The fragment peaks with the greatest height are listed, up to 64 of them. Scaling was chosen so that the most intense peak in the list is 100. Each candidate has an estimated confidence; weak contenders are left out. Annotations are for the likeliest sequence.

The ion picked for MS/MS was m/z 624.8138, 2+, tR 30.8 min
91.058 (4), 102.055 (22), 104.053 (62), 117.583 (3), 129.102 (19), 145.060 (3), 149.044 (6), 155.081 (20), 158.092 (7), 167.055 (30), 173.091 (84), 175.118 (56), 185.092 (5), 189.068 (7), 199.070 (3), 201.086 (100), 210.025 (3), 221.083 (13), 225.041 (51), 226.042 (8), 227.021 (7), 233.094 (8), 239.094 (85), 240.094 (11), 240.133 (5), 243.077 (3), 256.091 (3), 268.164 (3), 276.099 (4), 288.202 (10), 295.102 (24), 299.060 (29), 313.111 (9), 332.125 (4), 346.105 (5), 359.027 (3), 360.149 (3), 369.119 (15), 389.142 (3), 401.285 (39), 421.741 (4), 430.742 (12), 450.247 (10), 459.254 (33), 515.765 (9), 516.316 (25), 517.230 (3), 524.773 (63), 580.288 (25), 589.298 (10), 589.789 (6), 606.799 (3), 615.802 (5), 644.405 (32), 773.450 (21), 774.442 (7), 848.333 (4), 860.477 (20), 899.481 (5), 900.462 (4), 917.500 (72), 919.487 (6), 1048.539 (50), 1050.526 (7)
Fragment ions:
- 175.118: y1 +R
- 288.202: y2 +L
- 401.285: y3 +L
- 516.316: y4 +D
- 644.405: y5 +K
- 773.450: y6 +E
- 860.477: y7 +S
- 430.742: y7²⁺
- 917.500: y8 +G
- 459.254: y8²⁺
- 1048.539: y9 +M
- 524.773: y9²⁺
- 589.298: y10²⁺ +E
- 201.086: b2 +AE
- 332.125: b3 +M
- 389.142: b4 +G
- 848.333: b8
- 158.092: y1-NH3
- 421.741: y7-H2O²⁺
- 899.481: y8-H2O
- 450.247: y8-H2O²⁺
- 515.765: y9-H2O²⁺
- 580.288: y10-H2O²⁺
- 173.091: a2
- 615.802: precursor-H2O²⁺
- 145.060: int. GS
- 189.068: int. MG
- 276.099: int. MGS
- 102.055: imm(E)
- 104.053: imm(M)
Best hit: AEMGSEKDLLR
Conf.: very high
Mods: none; Monoisotopic mass: 1247.6180 Da; Precursor mass error: -4.0 ppm; Matched intensity: 66%; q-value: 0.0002; Organism: Nitrospira moscoviensis; Residues whose order the peaks leave open: none

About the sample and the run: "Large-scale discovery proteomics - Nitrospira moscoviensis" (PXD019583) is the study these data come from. Sample organism: Nitrospira moscoviensis. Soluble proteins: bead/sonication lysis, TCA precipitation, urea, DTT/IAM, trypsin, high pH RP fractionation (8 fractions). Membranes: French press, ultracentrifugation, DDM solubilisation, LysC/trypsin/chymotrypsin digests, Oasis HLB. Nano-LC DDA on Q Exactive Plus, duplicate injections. Sample details: run type: fraction series; strain: M-1; genome: NZ_CP011801.1; material: cells; medium: NOB mineral salts medium with nitrite; setting: membrane bioreactor, steady state; extract: soluble protein fraction, high pH reversed-phase fractionated; fraction: high pH fraction 2. The digesting enzyme was trypsin.